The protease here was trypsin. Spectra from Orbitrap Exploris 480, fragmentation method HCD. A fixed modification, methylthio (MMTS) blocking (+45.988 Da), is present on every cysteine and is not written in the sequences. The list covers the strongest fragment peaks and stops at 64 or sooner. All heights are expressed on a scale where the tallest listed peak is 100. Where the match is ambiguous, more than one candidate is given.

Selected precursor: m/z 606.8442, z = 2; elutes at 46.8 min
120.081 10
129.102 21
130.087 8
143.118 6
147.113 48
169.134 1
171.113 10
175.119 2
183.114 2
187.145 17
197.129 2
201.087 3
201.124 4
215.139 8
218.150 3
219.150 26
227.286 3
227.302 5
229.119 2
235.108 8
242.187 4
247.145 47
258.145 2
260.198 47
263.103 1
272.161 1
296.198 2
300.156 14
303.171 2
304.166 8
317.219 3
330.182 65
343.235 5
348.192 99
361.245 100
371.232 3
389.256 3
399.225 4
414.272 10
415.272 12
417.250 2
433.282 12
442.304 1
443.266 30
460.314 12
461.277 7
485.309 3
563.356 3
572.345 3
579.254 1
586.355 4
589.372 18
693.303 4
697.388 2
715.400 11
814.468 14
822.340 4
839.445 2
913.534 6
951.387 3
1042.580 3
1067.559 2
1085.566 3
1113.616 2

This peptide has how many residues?
It contains 12 residues.

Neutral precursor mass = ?
1211.674 Da, obtained as 2 × (m/z − 1.00728).

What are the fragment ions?
y1 +K 147.113, y2 +A 218.150, y3 +V 317.219, y4 +P 414.272, y5 +A 485.309, y6 +T 586.355, y7 +E 715.400, y8 +V 814.468, y9 +V 913.534, y10 +E 1042.580, y11 +A 1113.616, b2 +VA 171.113, b3 +E 300.156, b4 +V 399.225, y1-H2O 129.102, y1-NH3 130.087, y2-NH3 201.124, y7-H2O 697.388, a2 143.118, a3 272.161, a4 371.232

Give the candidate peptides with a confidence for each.
1. VAEVVETAPVAK (99%)

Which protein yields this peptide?
Neurofilament protein-like protein (At3g05900, F4J9K9), residues 600 to 611 (shared; other genes: 2).

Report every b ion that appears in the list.
b2, b3 and b4.

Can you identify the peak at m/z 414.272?
m/z: 414.272 | Ion: y4 | Description: the last 4 residues (PVAK), charge 1+

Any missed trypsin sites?
No.